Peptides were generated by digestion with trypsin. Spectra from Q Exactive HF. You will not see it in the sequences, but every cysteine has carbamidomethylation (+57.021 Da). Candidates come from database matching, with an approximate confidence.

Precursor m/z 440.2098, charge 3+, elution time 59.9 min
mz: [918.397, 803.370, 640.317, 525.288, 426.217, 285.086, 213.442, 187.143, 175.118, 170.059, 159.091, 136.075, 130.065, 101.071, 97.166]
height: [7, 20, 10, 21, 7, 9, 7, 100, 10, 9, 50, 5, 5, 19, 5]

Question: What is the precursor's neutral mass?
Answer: (m/z − 1.00728) × 3 = 1317.608 Da.

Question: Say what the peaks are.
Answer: 175.118 (y1+ +R), 426.217 (y3+ +NH), 525.288 (y4+ +V), 640.317 (y5+ +D), 803.370 (y6+ +Y), 918.397 (y7+ +D), 187.143 (a2+), 136.075 (imm(Y)), 159.091 (imm(W))

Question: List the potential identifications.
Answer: TLWDYDVNHR (0.99)